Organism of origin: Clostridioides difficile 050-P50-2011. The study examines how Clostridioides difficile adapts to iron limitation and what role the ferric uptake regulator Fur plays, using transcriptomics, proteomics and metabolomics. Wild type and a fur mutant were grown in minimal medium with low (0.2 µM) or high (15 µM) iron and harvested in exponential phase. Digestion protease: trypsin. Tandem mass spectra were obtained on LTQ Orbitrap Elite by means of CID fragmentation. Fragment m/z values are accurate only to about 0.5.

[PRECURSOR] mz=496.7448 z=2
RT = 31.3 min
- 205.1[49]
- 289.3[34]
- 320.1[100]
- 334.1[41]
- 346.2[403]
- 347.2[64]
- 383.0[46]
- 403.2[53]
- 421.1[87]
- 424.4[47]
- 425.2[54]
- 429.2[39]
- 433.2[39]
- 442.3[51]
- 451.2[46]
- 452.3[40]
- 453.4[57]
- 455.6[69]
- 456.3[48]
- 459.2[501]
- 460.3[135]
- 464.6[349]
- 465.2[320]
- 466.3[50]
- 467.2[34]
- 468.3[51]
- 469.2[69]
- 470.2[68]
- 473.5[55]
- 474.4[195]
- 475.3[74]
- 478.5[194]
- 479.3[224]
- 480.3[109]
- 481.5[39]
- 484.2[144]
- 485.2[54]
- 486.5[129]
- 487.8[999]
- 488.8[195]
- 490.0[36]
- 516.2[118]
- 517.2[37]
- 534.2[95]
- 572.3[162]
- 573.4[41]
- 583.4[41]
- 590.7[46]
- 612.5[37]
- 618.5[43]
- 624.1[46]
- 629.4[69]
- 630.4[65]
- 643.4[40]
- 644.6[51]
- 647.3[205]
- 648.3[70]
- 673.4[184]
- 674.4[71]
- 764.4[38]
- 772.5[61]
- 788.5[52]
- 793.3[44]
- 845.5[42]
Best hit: M(ox)GDTILGNR [confident]
Modified residues: oxidation on M1
Formula: C39H69N13O15S
Monoisotopic mass: 991.4757 Da
Error: -0.6 ppm
Intensity explained: 50%
Backbone bonds with an ion: 7 of 8
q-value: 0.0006
Measured neutral mass: 991.475 Da
Residues the ladder does not order: N8-R9
Fragment matches: 289.3 = y2; 346.2 = y3; 459.2 = y4; 572.3 = y5; 673.4 = y6; 788.5 = y7; 845.5 = y8; 205.1 = b2; 320.1 = b3; 421.1 = b4; 534.2 = b5; 647.3 = b6; 442.3 = y4-NH3; 403.2 = b4-H2O; 516.2 = b5-H2O; 629.4 = b6-H2O; 487.8 = p-H2O^2; 460.3 = y4 iso1; 517.2 = b5-H2O iso1; 573.4 = y5 iso1; 648.3 = b6 iso1; 674.4 = y6 iso1